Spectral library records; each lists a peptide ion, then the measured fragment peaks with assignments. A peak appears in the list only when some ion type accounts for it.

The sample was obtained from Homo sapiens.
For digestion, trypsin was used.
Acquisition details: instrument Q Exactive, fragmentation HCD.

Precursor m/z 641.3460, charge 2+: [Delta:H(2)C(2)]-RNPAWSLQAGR
m/z:101.072 | y:59 | assignment:imm Q
m/z:112.088 | y:26 | assignment:imm R-17
m/z:141.103 | y:100 | assignment:int PA-28
m/z:158.093 | y:42 | assignment:y1-17
m/z:159.093 | y:31 | assignment:imm W
m/z:169.098 | y:23 | assignment:int PA
m/z:173.128 | y:8 | assignment:int SL-28
m/z:175.120 | y:93 | assignment:y1
m/z:183.125 | y:90 | assignment:b1
m/z:201.124 | y:18 | assignment:int SL
m/z:212.104 | y:9 | assignment:int NP
m/z:232.141 | y:11 | assignment:y2
m/z:280.142 | y:38 | assignment:b2-17
m/z:286.152 | y:27 | assignment:y3-17
m/z:297.166 | y:21 | assignment:b2
m/z:303.179 | y:19 | assignment:y3
m/z:414.211 | y:9 | assignment:y4-17
m/z:431.241 | y:8 | assignment:y4
m/z:448.235 | y:21 | assignment:b4-17
m/z:465.260 | y:19 | assignment:b4
m/z:493.268 | y:12 | assignment:y9^2
m/z:623.343 | y:9 | assignment:a5
m/z:631.355 | y:52 | assignment:y6
m/z:632.347 | y:33 | assignment:precursor-18^2
m/z:632.835 | y:34 | assignment:precursor-17^2
m/z:651.337 | y:22 | assignment:b5
m/z:720.361 | y:20 | assignment:b6-18
m/z:738.369 | y:19 | assignment:b6
m/z:817.435 | y:59 | assignment:y7
m/z:851.446 | y:24 | assignment:b7
m/z:888.476 | y:11 | assignment:y8
m/z:985.524 | y:95 | assignment:y9
m/z:1082.543 | y:8 | assignment:y10-17
m/z:1099.570 | y:63 | assignment:y10
Reliability: 0.90